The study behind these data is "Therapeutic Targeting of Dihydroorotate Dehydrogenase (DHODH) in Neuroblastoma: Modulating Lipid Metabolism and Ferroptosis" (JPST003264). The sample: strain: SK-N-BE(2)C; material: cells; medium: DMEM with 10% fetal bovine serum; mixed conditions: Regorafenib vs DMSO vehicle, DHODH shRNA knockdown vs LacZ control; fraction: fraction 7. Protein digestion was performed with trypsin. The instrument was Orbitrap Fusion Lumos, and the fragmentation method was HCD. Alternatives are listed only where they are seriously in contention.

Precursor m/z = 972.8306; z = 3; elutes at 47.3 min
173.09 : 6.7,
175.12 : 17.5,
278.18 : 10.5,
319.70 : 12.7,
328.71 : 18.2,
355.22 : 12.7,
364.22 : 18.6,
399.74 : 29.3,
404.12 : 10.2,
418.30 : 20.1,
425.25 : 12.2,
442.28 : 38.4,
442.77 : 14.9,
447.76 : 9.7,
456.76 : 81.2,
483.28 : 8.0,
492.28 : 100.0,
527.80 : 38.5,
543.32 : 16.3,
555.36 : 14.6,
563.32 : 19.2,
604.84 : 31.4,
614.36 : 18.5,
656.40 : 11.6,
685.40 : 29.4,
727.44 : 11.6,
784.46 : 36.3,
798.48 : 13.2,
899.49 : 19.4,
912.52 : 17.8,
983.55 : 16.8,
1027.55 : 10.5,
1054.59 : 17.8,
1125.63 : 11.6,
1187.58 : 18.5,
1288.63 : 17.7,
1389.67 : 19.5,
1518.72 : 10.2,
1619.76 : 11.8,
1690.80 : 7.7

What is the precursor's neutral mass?
First m/z − 1.00728, then × 3: 2915.470 Da.

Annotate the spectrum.
175.12 y1 +R | 442.28 y4 +PVA | 543.32 y5 +T | 614.36 y6 +A | 685.40 y7 +A | 784.46 y8 +V | 899.49 y9 +D | 1027.55 y10 +Q | 1187.58 y11 +C(+57.02) | 1288.63 y12 +T | 1389.67 y13 +T | 1518.72 y14 +E | 1619.76 y15 +T | 1690.80 y16 +A | 418.30 b1 +(+304.21)-L | 555.36 b2 +H | 278.18 b2++ | 656.40 b3 +T | 328.71 b3++ | 727.44 b4 +A | 364.22 b4++ | 798.48 b5 +A | 399.74 b5++ | 912.52 b6 +N | 456.76 b6++ | 983.55 b7 +A | 492.28 b7++ | 1054.59 b8 +A | 527.80 b8++ | 1125.63 b9 +A | 563.32 b9++ | 425.25 y4-NH3 | 319.70 b3-H2O++ | 355.22 b4-H2O++ | 447.76 b6-H2O++ | 483.28 b7-H2O++ | 604.84 b10-H2O++ | 173.09 int(TA) | 404.12 int(C(+57.02)QD)

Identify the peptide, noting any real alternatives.
(+304.21)-LHTAANAAATATETTC(+57.02)QDVAATPVAR
Confidence: confident, 99%
Runners-up: n/a